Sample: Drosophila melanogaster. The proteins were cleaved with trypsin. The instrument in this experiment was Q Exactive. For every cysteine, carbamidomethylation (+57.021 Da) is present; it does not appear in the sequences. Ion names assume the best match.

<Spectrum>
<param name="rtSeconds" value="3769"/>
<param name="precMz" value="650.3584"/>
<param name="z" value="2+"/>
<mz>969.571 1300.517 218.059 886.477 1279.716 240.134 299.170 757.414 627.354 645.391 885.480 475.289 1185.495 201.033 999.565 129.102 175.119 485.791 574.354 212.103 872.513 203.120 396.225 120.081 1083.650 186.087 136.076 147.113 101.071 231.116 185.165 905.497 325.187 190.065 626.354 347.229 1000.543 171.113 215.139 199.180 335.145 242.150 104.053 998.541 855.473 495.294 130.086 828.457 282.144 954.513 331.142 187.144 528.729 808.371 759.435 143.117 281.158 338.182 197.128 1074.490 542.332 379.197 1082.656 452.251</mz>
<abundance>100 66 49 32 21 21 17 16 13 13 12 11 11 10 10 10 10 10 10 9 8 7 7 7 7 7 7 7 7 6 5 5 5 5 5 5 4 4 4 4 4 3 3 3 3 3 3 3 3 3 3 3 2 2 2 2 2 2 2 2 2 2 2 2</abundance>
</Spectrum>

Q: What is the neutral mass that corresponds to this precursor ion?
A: It is 1298.702 Da, since (m/z − 1.00728) × 2 gives that value.

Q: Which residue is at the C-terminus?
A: The residue is lysine (K).

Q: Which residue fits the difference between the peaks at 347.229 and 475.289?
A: Observed 128.060, residue mass 128.059, matched to glutamine (Q).

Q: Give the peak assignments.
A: y_1 (147.113), y_3 (347.229), y_4 (475.289), y_5 (574.354), y_6 (645.391), y_8 (872.513), y_9 (969.571), y_10 (1082.656), b_2 (218.059), b_3 (331.142), y_1-H2O (129.102), y_1-NH3 (130.086), a_2 (190.065), internal NLA (299.170), internal LPN (325.187), internal PNLA (396.225), internal PNLAV (495.294), Imm-Q (101.071)

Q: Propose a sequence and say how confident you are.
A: GCLPNLAVQSLK
ID confidence: 98%
Alternative assignments: none in contention

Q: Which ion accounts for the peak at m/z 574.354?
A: At m/z 574.354: y_5, corresponding to the last 5 residues (VQSLK), charge 1+.

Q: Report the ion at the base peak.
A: m/z 969.571 is due to y_9, that is, the last 9 residues (PNLAVQSLK), charge 1+.

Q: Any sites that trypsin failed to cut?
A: No site was missed.